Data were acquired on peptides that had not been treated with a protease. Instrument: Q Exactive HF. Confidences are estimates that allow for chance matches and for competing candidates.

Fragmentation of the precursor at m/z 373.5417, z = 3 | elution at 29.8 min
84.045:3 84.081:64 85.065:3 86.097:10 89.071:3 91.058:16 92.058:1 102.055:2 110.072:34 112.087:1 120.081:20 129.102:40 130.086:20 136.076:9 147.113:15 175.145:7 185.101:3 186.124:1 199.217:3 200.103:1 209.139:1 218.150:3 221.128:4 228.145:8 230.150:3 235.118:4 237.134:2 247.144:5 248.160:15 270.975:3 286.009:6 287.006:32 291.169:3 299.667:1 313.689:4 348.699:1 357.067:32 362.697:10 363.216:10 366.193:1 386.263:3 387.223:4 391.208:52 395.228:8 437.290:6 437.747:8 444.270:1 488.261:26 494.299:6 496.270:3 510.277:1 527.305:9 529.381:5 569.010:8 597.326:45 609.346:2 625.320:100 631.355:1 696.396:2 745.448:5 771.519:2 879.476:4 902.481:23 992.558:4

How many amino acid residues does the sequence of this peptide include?
The peptide has 9 residues.

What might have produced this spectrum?
RAYPHVFTK
Assignment confidence: very high, 99%
Other possibilities: none

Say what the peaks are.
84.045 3 ?
84.081 64 Imm-K-NH3
85.065 3 ?
86.097 10 ?
89.071 3 ?
91.058 16 ?
92.058 1 ?
102.055 2 ?
110.072 34 Imm-H
112.087 1 Imm-R-NH3
120.081 20 Imm-F
129.102 40 y1-H2O
130.086 20 y1-NH3
136.076 9 Imm-Y
147.113 15 y1
175.145 7 ?
185.101 3 ?
186.124 1 ?
199.217 3 ?
200.103 1 ?
209.139 1 int. HV-CO
218.150 3 ?
221.128 4 ?
228.145 8 b2
230.150 3 y2-H2O
235.118 4 int. PH
237.134 2 int. HV
247.144 5 int. VF
248.160 15 y2
270.975 3 ?
286.009 6 ?
287.006 32 ?
291.169 3 ?
299.667 1 ?
313.689 4 ?
348.699 1 ?
357.067 32 ?
362.697 10 b6²⁺
363.216 10 a3
366.193 1 ?
386.263 3 ?
387.223 4 ?
391.208 52 b3
395.228 8 y3
437.290 6 ?
437.747 8 ?
444.270 1 ?
488.261 26 b4
494.299 6 y4
496.270 3 ?
510.277 1 ?
527.305 9 ?
529.381 5 ?
569.010 8 ?
597.326 45 a5
609.346 2 ?
625.320 100 b5
631.355 1 y5
696.396 2 ?
745.448 5 ?
771.519 2 ?
879.476 4 ?
902.481 23 ?
992.558 4 ?

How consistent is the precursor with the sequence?
Error in ppm: 0.0 (calculated m/z 373.5417).